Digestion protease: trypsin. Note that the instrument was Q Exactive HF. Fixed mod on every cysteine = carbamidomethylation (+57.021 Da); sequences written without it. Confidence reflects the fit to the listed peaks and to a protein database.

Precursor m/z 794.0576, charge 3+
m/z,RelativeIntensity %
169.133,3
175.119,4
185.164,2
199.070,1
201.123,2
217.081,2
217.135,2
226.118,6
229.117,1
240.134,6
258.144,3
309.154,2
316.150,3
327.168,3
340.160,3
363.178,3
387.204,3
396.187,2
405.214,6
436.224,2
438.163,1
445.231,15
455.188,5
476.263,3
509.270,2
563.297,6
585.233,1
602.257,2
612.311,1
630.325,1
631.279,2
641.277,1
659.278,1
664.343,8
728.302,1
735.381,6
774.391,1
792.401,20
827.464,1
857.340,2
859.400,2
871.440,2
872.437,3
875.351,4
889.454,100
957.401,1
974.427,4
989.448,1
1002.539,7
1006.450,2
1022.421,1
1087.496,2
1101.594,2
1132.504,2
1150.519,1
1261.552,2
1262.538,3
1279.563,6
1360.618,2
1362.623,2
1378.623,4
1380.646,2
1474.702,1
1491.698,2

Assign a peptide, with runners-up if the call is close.
* EKFPGANDFGSEVIPGATSIGMR | 99%

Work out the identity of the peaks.
889.454 = y9, 792.401 = y8, 445.231 = y9++, 664.343 = y6, 1002.539 = y10, 735.381 = y7, 240.134 = b2-H2O, 405.214 = b3, 226.118 = int(PGA), 1279.563 = b12, 563.297 = y5, 455.188 = int(PGAND), 175.119 = y1, 1378.623 = b13, 872.437 = y9-NH3, 316.150 = int(SEV), 387.204 = b3-H2O, 363.178 = y3, 1262.538 = b12-NH3, 258.144 = b2, 340.160 = int(PGAN), 327.168 = int(PGAT), 476.263 = y4, 871.440 = y9-H2O, 1360.618 = b13-H2O, 201.123 = int(SI), 602.257 = int(PGANDF), 1261.552 = b12-H2O, 1491.698 = b14, 1132.504 = b11-H2O, 1006.450 = b9, 436.224 = y9-H2O++, 631.279 = b12-H2O++, 217.081 = int(SE), 859.400 = b8, 199.070 = int(SE-H2O), 612.311 = b6-H2O, 229.117 = int(EV), 774.391 = y8-H2O, 1150.519 = b11, 630.325 = b6

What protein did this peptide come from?
Glucose-1-phosphate adenylyltransferase (LOC100790187, I1JJP2), residues 310 to 332.

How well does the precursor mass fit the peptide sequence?
Taking 794.0582 as the calculated m/z, the error equals -0.8 ppm.